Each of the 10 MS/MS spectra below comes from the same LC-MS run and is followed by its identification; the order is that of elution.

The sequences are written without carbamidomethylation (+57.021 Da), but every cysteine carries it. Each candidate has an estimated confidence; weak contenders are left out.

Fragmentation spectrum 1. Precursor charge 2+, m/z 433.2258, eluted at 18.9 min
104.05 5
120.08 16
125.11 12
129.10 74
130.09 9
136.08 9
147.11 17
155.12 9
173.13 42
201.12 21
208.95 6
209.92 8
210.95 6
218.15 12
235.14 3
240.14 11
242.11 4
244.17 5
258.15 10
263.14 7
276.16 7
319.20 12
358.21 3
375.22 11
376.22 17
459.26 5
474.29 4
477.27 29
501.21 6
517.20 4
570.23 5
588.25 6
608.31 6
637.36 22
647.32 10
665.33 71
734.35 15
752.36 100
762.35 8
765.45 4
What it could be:
  LSGMTGTAK | 99%
Fragment assignments: Imm-M 104.05 | y1-H2O 129.10 | y1-NH3 130.09 | y1 147.11 | a2 173.13 | b2 201.12 | y2 218.15 | b3-H2O 240.14 | b3 258.15 | y3 319.20 | y4-H2O 358.21 | y4 376.22 | y5-H2O 459.26 | y5 477.27 | y6 608.31 | y7-H2O 647.32 | y7 665.33 | y8-H2O 734.35 | y8 752.36
Another precursor seems to contribute: VKYVVEK (2+, m/z 432.76): y2 276.16 | y3 375.22 | y4 474.29 | y5 637.36 | y6 765.45

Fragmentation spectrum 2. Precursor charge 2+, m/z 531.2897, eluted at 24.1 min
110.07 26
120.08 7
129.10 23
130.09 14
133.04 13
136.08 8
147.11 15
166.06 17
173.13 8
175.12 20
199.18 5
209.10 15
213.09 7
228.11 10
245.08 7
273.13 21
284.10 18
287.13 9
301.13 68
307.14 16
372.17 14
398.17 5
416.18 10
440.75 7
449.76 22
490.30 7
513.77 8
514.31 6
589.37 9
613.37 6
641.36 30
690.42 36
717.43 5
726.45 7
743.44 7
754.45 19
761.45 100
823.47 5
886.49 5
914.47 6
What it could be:
  YHATVLTTR | 99%
Fragment assignments: Imm-H 110.07 | Imm-Y 136.08 | y1 175.12 | int. HA 209.10 | a2 273.13 | b2 301.13 | b3 372.17 | y8-H2O^2 440.75 | y8^2 449.76 | y4 490.30 | y5 589.37 | y6 690.42 | y7-H2O 743.44 | y7 761.45

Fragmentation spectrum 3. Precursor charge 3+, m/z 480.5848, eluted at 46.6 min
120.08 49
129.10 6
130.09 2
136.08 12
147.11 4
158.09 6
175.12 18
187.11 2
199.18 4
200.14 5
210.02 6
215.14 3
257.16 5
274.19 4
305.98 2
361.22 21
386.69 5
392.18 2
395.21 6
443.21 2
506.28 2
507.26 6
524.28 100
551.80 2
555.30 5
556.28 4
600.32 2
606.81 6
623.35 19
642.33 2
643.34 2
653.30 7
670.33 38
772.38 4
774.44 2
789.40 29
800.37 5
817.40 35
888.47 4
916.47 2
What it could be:
  NLRDGNFVYSVR | 99%
Fragment assignments: Imm-F 120.08 | Imm-Y 136.08 | y1-NH3 158.09 | y1 175.12 | int. SV 187.11 | a2 200.14 | y2-NH3 257.16 | y2 274.19 | y3 361.22 | y4-H2O 506.28 | y4-NH3 507.26 | y4 524.28 | b5 556.28 | y10^2 606.81 | y5 623.35 | a6 642.33 | b6-NH3 653.30 | b6 670.33 | a7 789.40 | b7-NH3 800.37 | b7 817.40 | a8 888.47 | b8 916.47

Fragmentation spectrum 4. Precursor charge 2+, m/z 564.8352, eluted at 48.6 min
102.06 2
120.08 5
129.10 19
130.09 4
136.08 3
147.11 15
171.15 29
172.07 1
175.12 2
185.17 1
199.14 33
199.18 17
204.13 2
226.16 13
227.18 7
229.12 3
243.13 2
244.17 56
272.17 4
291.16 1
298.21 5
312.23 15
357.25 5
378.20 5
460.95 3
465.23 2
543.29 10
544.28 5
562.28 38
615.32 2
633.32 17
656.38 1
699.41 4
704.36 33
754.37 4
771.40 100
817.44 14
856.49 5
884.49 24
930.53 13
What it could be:
  VVLIAAPSSSGK | 99%
Fragment assignments: y1-H2O 129.10 | y1-NH3 130.09 | y1 147.11 | a2 171.15 | b2 199.14 | int. LI-CO 199.18 | y2 204.13 | int. LI 227.18 | y3 291.16 | int. LIA 298.21 | b3 312.23 | y4 378.20 | y5 465.23 | y6 562.28 | y7-H2O 615.32 | y7 633.32 | y8 704.36 | y9 817.44 | y10 930.53
Another precursor seems to contribute: RGSIEIDIPK (2+, m/z 564.32): y2 244.17 | y3 357.25 | b5 543.29 | b7 771.40 | b8 884.49

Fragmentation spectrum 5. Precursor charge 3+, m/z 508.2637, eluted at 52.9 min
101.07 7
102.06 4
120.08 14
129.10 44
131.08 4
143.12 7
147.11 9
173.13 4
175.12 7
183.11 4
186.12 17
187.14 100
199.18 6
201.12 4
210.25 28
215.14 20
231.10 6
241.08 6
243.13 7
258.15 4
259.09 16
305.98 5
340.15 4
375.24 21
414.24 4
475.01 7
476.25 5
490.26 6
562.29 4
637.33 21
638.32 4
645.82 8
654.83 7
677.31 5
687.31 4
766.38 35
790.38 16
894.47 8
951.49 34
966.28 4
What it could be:
  TLEEVGKEFDVTR | 99%
Fragment assignments: Imm-E 102.06 | Imm-F 120.08 | int. VT-CO 173.13 | y1 175.12 | int. VT-H2O 183.11 | int. GK 186.12 | a2 187.14 | int. VT 201.12 | b2 215.14 | int. EE-CO 231.10 | int. EE-H2O 241.08 | int. LE 243.13 | int. KE 258.15 | int. EE 259.09 | y3 375.24 | y8^2 476.25 | y4 490.26 | y5 637.33 | y11-H2O^2 645.82 | y11^2 654.83 | y6 766.38 | y7 894.47 | y8 951.49

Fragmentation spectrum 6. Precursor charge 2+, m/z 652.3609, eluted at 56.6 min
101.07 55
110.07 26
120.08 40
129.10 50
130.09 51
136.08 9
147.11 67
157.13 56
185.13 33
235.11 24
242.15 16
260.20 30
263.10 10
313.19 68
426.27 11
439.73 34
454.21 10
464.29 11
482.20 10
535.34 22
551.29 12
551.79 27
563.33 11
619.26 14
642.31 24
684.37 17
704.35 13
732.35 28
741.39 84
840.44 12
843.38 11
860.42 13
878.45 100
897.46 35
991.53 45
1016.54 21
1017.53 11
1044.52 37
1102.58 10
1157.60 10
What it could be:
  ALQLHGGYGFIK | 99%
Fragment assignments: Imm-Q 101.07 | Imm-H 110.07 | Imm-F 120.08 | y1-H2O 129.10 | y1-NH3 130.09 | Imm-Y 136.08 | y1 147.11 | a2 157.13 | b2 185.13 | int. LQ 242.15 | y2 260.20 | b3 313.19 | b4 426.27 | y8^2 439.73 | y4 464.29 | a5 535.34 | y10-NH3^2 551.79 | b5 563.33 | y6 684.37 | y7 741.39 | b8 840.44 | y8 878.45 | b9 897.46 | y9 991.53 | b10 1044.52 | y10-NH3 1102.58 | b11 1157.60

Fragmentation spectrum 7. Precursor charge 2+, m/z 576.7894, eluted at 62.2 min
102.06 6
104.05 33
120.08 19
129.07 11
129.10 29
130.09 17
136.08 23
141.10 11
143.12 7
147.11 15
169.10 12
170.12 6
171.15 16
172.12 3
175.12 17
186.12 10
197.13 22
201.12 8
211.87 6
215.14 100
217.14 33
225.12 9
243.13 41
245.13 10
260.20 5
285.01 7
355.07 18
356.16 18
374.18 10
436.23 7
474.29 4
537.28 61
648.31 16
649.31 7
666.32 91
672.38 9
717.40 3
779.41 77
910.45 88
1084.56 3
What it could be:
  EIMLETNFR | 99%
Fragment assignments: a1 102.06 | Imm-M 104.05 | Imm-F 120.08 | y1 175.12 | a2 215.14 | int. IM-CO 217.14 | b2-H2O 225.12 | b2 243.13 | int. IM 245.13 | b3-H2O 356.16 | b3 374.18 | y3 436.23 | y4 537.28 | y5-H2O 648.31 | y5 666.32 | y6 779.41 | y7 910.45

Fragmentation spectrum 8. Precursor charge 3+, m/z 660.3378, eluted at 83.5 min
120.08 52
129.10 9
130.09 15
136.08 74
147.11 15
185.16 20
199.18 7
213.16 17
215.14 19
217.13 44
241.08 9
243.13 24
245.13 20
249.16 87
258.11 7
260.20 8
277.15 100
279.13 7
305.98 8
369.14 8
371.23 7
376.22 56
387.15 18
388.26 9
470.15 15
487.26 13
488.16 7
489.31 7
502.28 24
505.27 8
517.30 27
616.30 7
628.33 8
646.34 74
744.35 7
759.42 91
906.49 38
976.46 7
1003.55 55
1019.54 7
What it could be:
  IYVIEENDPFIEEQIK | 99%
Fragment assignments: Imm-F 120.08 | y1-H2O 129.10 | y1-NH3 130.09 | Imm-Y 136.08 | y1 147.11 | int. VI-CO 185.16 | int. VI 213.16 | int. IE-CO 215.14 | int. PF-CO 217.13 | int. IE 243.13 | int. PF 245.13 | a2 249.16 | int. EQ 258.11 | y2 260.20 | b2 277.15 | int. EEQ-H2O 369.14 | y3-NH3 371.23 | b3 376.22 | int. EEQ 387.15 | y3 388.26 | int. PFIE 487.26 | int. EEND 488.16 | b4 489.31 | y8^2 502.28 | int. YVIE 505.27 | y4 517.30 | int. PFIEE 616.30 | y5-H2O 628.33 | y5 646.34 | y6 759.42 | y7 906.49 | b8 976.46 | y8 1003.55

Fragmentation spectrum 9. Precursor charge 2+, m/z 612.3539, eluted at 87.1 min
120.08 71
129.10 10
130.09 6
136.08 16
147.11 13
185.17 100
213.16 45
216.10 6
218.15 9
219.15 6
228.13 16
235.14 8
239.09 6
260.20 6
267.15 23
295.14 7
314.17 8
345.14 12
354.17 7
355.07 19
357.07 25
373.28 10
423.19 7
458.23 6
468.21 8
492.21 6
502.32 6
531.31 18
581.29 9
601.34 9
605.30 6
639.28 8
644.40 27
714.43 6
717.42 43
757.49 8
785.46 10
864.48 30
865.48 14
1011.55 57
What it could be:
  LVFFSQEILK | 99%
Fragment assignments: Imm-F 120.08 | y1-H2O 129.10 | y1-NH3 130.09 | y1 147.11 | a2 185.17 | b2 213.16 | int. SQ 216.10 | y2 260.20 | int. FF-CO 267.15 | int. FF 295.14 | int. SQE 345.14 | y3 373.28 | int. SQEI 458.23 | int. FSQE 492.21 | y4 502.32 | y6 717.42 | y7 864.48 | y8 1011.55

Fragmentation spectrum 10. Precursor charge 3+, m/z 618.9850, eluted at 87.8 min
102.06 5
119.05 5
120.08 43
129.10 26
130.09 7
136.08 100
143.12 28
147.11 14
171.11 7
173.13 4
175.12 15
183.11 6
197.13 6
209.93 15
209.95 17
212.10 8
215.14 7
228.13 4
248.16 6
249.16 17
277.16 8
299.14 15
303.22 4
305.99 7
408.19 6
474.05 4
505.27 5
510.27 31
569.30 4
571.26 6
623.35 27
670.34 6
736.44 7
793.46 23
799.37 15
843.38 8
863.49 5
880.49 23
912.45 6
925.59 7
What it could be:
  YLLDINPNIEVYCTK | 90%
Fragment assignments: Imm-E 102.06 | y1-H2O 129.10 | y1-NH3 130.09 | Imm-Y 136.08 | y1 147.11 | y2 248.16 | a2 249.16 | b2 277.16 | y3 408.19 | b4 505.27 | y4 571.26 | y6 799.37 | y7 912.45

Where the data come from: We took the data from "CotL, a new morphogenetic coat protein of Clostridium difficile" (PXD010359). The sample was taken from Clostridioides difficile 630. Enzyme: trypsin. Instrument: Q Exactive HF; fragmentation: HCD.